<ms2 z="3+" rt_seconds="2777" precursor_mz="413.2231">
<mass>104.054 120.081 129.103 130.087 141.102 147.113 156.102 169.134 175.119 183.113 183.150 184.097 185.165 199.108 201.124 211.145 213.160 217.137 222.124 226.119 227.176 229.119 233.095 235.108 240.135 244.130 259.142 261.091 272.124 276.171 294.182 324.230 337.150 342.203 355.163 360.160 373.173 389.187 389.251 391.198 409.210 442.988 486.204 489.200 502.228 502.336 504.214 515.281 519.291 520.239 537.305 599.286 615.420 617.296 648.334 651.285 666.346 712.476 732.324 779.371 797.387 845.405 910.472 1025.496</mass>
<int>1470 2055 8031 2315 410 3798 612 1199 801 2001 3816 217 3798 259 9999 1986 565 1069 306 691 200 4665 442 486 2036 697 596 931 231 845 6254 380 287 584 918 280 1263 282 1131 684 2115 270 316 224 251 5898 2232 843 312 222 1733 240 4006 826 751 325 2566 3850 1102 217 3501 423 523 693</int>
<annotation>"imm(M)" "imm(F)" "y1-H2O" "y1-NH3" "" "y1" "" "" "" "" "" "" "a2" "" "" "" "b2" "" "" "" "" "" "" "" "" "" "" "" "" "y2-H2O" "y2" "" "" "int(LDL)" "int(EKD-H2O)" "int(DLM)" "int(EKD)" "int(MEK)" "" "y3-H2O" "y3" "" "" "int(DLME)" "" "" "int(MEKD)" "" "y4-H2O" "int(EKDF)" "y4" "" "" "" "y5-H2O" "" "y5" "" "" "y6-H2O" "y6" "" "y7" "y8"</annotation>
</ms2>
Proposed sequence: VLDLMEKDFK
Estimated confidence: very strong, 99%
Next best: none
Modifications: none
Precursor mass error: +4.1 ppm
Intensity explained: 47%
Bonds covered: 8 of 9
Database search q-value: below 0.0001
Source protein: Phosphopentomutase (deoB, A0AAE6M909)
Precursor neutral mass: 1236.647 Da
Order taken from the database: V1-L2

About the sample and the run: Recorded for this sample: material: cell pellet. Protease: trypsin. Note that the instrument was Q Exactive.